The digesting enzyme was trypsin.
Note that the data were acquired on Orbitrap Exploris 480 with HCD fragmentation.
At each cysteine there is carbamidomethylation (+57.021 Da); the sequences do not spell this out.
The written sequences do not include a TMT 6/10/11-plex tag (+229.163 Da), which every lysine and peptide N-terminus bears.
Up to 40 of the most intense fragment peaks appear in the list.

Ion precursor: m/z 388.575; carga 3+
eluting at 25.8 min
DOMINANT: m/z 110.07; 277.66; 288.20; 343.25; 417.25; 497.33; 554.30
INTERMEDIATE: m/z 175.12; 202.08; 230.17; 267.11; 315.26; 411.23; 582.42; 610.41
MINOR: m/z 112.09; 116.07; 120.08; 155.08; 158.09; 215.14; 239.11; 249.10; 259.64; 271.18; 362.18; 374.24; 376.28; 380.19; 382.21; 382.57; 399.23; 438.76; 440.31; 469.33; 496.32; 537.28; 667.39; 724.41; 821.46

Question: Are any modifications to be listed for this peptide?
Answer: Negative.

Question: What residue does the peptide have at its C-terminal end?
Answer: It is arginine (R).

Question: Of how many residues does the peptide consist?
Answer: Number of residues: 8.

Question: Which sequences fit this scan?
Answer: IPGIHEIR (confidence 99%)

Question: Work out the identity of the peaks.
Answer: 110.07 = H immonium | 112.09 = R-NH3 immonium | 155.08 = PG internal | 158.09 = y(1)-NH3 | 175.12 = y(1) | 230.17 = intact tag | 239.11 = HE-CO internal | 249.10 = HE-H2O internal | 267.11 = HE internal | 271.18 = y(2)-NH3 | 277.66 = y(4)^2 | 288.20 = y(2) | 315.26 = a(1) | 343.25 = b(1) | 362.18 = IHE-H2O internal | 374.24 = b(5)^2 | 380.19 = IHE internal | 382.57 = precursor-H2O^3 | 399.23 = y(3)-H2O | 411.23 = y(7)^2 | 417.25 = y(3) | 438.76 = b(6)^2 | 440.31 = b(2) | 469.33 = a(3) | 497.33 = b(3) | 537.28 = y(4)-NH3 | 554.30 = y(4) | 582.42 = a(4) | 610.41 = b(4) | 667.39 = y(5) | 724.41 = y(6) | 821.46 = y(7)

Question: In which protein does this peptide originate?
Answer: DNA gyrase subunit A (gyrA, A0AAD0YRM2, Chryseobacterium indologenes), residues 284 to 291.

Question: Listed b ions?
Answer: b1, b2, b3, b4, b5 and b6.